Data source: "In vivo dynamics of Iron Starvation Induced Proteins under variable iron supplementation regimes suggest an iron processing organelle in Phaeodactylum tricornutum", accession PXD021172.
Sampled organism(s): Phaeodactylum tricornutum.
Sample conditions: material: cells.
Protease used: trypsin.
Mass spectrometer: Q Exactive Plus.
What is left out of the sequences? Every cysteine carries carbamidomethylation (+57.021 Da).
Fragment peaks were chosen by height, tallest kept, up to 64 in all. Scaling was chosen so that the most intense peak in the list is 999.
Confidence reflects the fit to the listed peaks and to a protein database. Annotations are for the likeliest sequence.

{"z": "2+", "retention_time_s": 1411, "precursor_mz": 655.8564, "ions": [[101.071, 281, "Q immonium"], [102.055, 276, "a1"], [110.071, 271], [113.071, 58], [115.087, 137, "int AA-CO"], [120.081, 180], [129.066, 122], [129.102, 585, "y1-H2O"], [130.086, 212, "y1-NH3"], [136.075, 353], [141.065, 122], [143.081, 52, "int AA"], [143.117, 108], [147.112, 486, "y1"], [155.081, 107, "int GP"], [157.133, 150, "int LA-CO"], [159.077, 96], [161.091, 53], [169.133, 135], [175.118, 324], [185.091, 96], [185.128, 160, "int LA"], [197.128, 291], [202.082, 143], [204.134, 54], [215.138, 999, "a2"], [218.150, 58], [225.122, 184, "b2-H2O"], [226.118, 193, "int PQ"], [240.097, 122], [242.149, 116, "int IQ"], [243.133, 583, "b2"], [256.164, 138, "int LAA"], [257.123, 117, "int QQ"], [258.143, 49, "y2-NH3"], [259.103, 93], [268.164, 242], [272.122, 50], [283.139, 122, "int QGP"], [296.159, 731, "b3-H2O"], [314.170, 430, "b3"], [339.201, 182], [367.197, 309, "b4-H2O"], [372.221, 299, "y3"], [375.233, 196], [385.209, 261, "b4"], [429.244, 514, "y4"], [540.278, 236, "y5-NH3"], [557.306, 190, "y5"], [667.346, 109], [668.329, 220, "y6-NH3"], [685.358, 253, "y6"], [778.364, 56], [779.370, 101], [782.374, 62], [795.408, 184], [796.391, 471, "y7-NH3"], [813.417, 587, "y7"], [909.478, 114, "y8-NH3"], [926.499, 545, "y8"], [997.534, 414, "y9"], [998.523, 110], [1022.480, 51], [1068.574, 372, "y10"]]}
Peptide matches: {"ELAAIQQQGPQK": "high"}
PTMs: none
Precursor mass error: -0.6 ppm
Intensity explained: 73%
Bond coverage: 9 of 11
Source protein: Uncharacterized protein (PTTT1_LOCUS51144, A0A8J9TED6)
Protein positions: 12-23
Precursor neutral mass: 1309.698 Da
Residues whose order the peaks leave open: E1-L2, P10-Q11